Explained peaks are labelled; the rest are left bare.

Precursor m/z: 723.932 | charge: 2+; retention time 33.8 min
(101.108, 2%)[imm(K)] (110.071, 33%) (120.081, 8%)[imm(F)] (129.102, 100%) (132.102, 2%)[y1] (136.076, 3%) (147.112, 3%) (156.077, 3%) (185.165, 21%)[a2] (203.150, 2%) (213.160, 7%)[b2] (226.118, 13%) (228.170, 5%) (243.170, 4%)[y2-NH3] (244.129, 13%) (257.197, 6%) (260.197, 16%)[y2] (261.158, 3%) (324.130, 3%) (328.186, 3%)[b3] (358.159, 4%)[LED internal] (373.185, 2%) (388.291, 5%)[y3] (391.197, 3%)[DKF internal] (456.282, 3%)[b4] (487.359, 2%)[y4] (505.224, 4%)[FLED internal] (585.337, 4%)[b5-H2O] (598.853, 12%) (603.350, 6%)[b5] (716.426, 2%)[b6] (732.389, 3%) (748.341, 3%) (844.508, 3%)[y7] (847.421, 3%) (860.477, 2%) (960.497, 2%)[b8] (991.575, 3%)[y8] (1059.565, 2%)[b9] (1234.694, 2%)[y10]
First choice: LVDKFLEDVKKL, probability 0.99
Elemental formula: C68H115N15O19; Theoretical neutral mass: 1445.8494 Da; Intensity explained: 34%; Bonds covered: 9 of 11; From protein: Alpha-1-antitrypsin (SERPINA1, P01009); Residues: 150-161; Neutral mass: 1445.849 Da; Order not fixed by the main ion series: L1-V2, E7-D8

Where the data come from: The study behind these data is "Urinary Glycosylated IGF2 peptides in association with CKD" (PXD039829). The sample derives from Homo sapiens. Urine diluted with urea/NH4OH/SDS, 20 kDa ultrafiltration, PD-10 desalting, lyophilised, reconstituted in water; CE-MS/MS on Orbitrap Velos, positive mode, HCD top 20. Sample details: material: urine; method: CE-MS/MS, Orbitrap Velos, positive mode, HCD. Measurement was carried out with no protease digestion.